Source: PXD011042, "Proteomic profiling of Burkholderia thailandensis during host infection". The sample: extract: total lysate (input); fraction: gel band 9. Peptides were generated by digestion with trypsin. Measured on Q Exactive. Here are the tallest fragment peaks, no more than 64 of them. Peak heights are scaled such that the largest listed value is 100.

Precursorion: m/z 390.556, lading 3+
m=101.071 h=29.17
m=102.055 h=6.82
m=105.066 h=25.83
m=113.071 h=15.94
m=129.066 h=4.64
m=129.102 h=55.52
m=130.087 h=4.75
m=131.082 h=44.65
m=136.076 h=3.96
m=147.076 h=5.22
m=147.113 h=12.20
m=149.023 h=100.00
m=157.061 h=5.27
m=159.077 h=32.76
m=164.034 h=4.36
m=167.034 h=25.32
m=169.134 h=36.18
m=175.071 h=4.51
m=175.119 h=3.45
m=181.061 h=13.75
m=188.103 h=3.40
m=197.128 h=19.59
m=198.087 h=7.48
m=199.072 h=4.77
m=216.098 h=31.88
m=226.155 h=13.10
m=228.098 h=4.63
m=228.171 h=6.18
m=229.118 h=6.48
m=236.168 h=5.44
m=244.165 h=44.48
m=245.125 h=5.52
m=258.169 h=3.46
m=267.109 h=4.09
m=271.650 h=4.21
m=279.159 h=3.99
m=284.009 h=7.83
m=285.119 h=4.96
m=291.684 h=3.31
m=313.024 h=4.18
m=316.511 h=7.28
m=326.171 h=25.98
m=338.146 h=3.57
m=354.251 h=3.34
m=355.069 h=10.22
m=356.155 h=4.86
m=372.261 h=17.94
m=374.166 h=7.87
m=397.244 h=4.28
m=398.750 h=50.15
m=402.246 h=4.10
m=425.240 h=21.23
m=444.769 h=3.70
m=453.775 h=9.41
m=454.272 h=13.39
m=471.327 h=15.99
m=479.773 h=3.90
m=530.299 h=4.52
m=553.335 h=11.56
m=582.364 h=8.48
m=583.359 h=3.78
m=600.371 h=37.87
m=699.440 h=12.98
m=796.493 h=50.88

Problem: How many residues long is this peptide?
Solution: The peptide has 11 residues.

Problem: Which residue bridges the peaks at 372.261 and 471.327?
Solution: A difference of 99.066 is observed; it matches valine (V), residue mass 99.068.

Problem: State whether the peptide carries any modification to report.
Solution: No modifications to list.

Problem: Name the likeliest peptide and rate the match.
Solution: ASSQPVEVKPK
Confidence in the match: almost certain, 99%

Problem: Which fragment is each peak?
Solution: y1-H2O 129.102; y7 796.493; y7^2 398.750; a2 131.082; y2 244.165; y5 600.371; b2 159.077; imm(Q) 101.071; int(PVE) 326.171; int(PVEV) 425.240; y3 372.261; y4 471.327; y2-H2O 226.155; y6 699.440; y1 147.113; int(PVEVK) 553.335; y8-H2O^2 453.775; y5-H2O 582.364; b4 374.166; imm(E) 102.055; y4^2 236.168; b4-H2O 356.155; y1-NH3 130.087; b3-H2O 228.098; y3-H2O 354.251; y5-H2O^2 291.684

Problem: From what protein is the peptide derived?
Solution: Biopolymer transport ExbD/TolR family protein (C7S16_5176, A0AAW9CU79, Burkholderia thailandensis), residues 53 to 63.